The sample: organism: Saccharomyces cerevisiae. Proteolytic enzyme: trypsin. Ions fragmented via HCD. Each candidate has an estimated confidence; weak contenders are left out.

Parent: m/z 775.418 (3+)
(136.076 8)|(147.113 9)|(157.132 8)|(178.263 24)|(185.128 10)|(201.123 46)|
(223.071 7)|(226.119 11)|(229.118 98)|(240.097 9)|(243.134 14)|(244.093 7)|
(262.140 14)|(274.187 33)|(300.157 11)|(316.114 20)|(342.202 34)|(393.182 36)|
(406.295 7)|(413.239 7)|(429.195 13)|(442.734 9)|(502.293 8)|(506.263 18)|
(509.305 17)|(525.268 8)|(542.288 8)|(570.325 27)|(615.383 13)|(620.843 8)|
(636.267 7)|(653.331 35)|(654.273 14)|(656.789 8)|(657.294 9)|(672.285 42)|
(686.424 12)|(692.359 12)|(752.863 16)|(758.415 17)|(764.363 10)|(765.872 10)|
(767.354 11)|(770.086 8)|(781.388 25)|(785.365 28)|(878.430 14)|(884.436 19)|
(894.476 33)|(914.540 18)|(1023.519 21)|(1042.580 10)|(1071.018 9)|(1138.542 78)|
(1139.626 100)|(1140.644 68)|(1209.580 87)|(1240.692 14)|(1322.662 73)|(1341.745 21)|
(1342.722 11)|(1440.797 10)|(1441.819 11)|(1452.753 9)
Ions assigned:
244.093 int. DGA
274.187 y_2
300.157 int. TTP
316.114 b_3
342.202 int. LLD
413.239 int. EVAL
429.195 b_4
502.293 y_4
525.268 int. PQEVA
570.325 y_10²⁺
615.383 y_5
620.843 y_11²⁺
654.273 b_7-H2O
672.285 b_7
686.424 y_6
767.354 b_8-H2O
785.365 b_8
884.436 b_9
914.540 y_8
1042.580 y_9
1139.626 y_10
1240.692 y_11
1341.745 y_12
1440.797 y_13
Peptide candidates:
- (+42.01)-ESGIDGALVVTTPQEVALLDVR | very likely, 85%
Modifications: acetylation on the N-terminus; Molecular formula: C101H170N26O36; Share of listed intensity explained: 34%; Cleavages seen: 14 of 21; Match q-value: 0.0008; Observed mass: 2323.232 Da